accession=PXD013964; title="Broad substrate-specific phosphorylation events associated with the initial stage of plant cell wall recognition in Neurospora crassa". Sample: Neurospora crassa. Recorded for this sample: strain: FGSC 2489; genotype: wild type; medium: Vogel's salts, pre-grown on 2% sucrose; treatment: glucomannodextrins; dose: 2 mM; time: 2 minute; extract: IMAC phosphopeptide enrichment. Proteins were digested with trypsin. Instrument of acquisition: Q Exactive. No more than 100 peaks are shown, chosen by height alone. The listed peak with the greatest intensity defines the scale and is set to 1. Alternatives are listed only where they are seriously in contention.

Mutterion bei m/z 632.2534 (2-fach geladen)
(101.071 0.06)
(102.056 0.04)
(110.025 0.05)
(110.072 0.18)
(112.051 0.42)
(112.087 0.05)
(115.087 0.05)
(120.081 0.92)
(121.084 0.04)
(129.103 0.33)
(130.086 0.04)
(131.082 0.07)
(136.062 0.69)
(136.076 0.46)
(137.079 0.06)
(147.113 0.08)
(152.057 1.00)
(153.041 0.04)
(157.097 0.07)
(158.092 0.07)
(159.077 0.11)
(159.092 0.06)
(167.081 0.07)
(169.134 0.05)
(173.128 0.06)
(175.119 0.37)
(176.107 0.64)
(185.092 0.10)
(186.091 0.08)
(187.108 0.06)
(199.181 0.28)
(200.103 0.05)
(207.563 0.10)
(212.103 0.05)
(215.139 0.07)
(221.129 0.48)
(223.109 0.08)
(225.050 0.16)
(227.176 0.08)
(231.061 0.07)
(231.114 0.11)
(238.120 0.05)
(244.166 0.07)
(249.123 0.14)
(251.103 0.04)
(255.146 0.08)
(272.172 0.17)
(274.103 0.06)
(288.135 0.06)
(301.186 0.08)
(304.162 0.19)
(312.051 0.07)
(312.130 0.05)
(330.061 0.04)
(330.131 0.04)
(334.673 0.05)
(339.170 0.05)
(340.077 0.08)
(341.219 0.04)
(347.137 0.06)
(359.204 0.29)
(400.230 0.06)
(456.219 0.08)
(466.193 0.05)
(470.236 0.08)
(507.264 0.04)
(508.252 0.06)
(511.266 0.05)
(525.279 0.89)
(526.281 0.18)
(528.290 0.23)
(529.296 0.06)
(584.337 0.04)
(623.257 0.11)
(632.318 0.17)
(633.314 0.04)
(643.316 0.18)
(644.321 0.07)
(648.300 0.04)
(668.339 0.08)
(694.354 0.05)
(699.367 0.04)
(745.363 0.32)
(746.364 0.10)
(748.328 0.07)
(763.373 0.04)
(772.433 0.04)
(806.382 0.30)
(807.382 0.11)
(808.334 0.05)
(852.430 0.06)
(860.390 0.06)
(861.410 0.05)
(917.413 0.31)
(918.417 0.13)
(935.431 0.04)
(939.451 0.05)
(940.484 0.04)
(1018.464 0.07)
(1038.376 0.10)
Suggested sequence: FTGDGYPS[Phospho]PSR (confidence 98%)
Modified residues: phosphorylation on S8
Elemental formula: C52H75N14O21P
Matched intensity: 38%
Bonds covered: 4 of 10
Species: Neurospora crassa
Observed mass: 1262.492 Da
Annotated peaks:
* 112.087 = Imm-R-17
* 120.081 = Imm-F
* 121.084 = Imm-F+i
* 136.076 = Imm-Y
* 137.079 = Imm-Y+i
* 158.092 = y1-17
* 175.119 = y1
* 221.129 = a2
* 231.114 = b2-18
* 249.123 = b2
* 274.103 = TGD internal
* 288.135 = b3-18
* 312.130 = y5^2
* 359.204 = y3
* 525.279 = y5-98
* 526.281 = y5-98+i
* 623.257 = y5
* 745.363 = y7-98
* 746.364 = y7-98+i
* 860.390 = y8-98
* 917.413 = y9-98
* 918.417 = y9-98+i
* 1018.464 = y10-98